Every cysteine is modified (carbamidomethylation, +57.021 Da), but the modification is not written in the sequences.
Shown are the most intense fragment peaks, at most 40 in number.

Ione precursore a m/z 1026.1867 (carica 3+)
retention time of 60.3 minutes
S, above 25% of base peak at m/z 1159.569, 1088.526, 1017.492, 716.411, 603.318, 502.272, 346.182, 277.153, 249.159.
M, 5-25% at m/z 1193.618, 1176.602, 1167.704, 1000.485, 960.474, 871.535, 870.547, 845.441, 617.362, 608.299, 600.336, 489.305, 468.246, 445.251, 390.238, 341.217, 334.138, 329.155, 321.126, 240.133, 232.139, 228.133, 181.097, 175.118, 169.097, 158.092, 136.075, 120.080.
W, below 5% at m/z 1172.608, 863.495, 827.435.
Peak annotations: 175.118 = y1 | 232.139 = y2 | 346.182 = y3 | 445.251 = y4 | 502.272 = y5 | 603.318 = y6 | 845.441 = y8 | 960.474 = y9 | 1017.492 = y10 | 1088.526 = y11 | 1159.569 = y12 | 277.153 = b2 | 390.238 = b3 | 489.305 = b4 | 617.362 = b5 | 863.495 = b7 | 1193.618 = b10 | 158.092 = y1-NH3 | 329.155 = y3-NH3 | 827.435 = y8-H2O | 600.336 = b5-NH3 | 1176.602 = b10-NH3 | 249.159 = a2 | 169.097 = int(PA) | 228.133 = int(VQ) | 240.133 = int(PAA) | 341.217 = int(IVQ) | 468.246 = int(PAALD) | 120.080 = immonium F | 136.075 = immonium Y
Best match: LYIVQVFDNTPAALDGTVAAGDEITGVNGR
Confidence in the match: 0.99
PTMs: none; Molecular formula: C135H214N36O46; Monoisotopic mass: 3075.5513 Da; Bonds covered: 17 of 29; From protein: PRKCA-binding protein (PICK1, Q9NRD5); Location: 47-76; Measured neutral mass: 3075.538 Da; Order taken from the database: L1-Y2, V6-F7, D8-T10, P11-V18, E23-I24

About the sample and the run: Sample organism: Homo sapiens. Fragmentation = HCD.